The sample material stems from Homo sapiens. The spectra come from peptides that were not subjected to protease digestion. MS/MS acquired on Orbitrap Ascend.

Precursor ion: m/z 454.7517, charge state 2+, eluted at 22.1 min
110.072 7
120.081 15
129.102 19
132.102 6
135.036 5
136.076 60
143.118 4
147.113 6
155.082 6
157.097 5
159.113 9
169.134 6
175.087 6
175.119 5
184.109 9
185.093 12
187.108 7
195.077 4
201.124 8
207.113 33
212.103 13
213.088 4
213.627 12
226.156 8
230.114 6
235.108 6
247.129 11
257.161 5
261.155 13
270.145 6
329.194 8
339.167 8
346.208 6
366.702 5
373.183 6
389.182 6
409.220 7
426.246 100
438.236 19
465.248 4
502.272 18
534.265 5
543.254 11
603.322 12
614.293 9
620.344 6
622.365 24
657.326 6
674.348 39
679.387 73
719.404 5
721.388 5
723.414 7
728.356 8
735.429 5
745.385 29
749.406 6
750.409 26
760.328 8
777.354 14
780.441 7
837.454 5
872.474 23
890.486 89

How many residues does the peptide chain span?
9 residues.

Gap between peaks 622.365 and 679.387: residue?
Observed difference: 57.022. Matching residue: glycine (G). Residue mass: 57.021.

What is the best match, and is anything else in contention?
QTGPVPPGR
Est. probability: 0.99

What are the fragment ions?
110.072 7 ?
120.081 15 ?
129.102 19 ?
132.102 6 ?
135.036 5 ?
136.076 60 ?
143.118 4 ?
147.113 6 ?
155.082 6 ?
157.097 5 ?
159.113 9 ?
169.134 6 ?
175.087 6 ?
175.119 5 y1+
184.109 9 ?
185.093 12 ?
187.108 7 ?
195.077 4 ?
201.124 8 ?
207.113 33 ?
212.103 13 b2-H2O+
213.088 4 b2-NH3+
213.627 12 y4++
226.156 8 ?
230.114 6 b2+
235.108 6 ?
247.129 11 ?
257.161 5 ?
261.155 13 ?
270.145 6 ?
329.194 8 y3+
339.167 8 ?
346.208 6 ?
366.702 5 ?
373.183 6 ?
389.182 6 ?
409.220 7 y4-NH3+
426.246 100 y4+
438.236 19 ?
465.248 4 b5-H2O+
502.272 18 ?
534.265 5 ?
543.254 11 ?
603.322 12 ?
614.293 9 ?
620.344 6 ?
622.365 24 y6+
657.326 6 ?
674.348 39 ?
679.387 73 y7+
719.404 5 ?
721.388 5 ?
723.414 7 ?
728.356 8 ?
735.429 5 ?
745.385 29 ?
749.406 6 ?
750.409 26 ?
760.328 8 ?
777.354 14 ?
780.441 7 y8+
837.454 5 ?
872.474 23 ?
890.486 89 ?